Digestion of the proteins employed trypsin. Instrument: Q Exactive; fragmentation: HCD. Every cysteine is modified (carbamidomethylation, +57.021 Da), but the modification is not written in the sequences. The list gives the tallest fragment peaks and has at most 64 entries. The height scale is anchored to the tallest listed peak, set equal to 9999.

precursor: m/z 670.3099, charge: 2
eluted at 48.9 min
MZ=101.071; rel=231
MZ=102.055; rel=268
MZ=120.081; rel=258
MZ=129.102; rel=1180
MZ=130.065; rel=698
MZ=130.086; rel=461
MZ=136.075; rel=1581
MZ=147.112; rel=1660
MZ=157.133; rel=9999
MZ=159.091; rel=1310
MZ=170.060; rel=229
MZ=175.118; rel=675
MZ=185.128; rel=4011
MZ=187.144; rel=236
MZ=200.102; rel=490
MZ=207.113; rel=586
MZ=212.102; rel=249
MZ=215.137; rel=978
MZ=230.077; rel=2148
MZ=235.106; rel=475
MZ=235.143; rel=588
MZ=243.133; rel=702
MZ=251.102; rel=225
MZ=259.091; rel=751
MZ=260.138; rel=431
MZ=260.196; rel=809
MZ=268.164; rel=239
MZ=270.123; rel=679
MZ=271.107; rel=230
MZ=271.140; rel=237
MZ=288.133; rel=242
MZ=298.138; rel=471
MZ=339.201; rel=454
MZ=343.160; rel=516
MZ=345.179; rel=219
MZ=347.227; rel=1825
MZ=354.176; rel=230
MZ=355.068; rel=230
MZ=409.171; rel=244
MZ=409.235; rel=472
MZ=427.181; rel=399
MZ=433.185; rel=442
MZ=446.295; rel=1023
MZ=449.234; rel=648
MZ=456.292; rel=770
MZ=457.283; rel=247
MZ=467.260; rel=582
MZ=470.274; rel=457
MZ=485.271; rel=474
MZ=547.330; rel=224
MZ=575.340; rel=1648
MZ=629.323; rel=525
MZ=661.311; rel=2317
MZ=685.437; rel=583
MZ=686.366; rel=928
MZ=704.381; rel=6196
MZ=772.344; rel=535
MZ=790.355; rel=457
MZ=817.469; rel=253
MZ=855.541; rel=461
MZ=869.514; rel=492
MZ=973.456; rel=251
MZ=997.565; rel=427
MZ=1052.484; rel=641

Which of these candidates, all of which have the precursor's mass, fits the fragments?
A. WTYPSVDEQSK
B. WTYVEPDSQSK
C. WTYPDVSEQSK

B, that is, WTYVEPDSQSK. The counts of b and y ions that match are 3 for A, 6 for B and 3 for C.

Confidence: 99%
Assigned peaks: 101.07 is imm(Q), 102.06 is imm(E), 129.10 is y1-H2O, 130.09 is y1-NH3, 136.08 is imm(Y), 147.11 is y1, 159.09 is imm(W), 260.14 is a2, 270.12 is b2-H2O, 288.13 is b2, 345.18 is y3-NH3, 433.19 is b3-H2O, 449.23 is y4, 661.31 is y6, 772.34 is y7-H2O, 790.36 is y7, 1052.48 is y9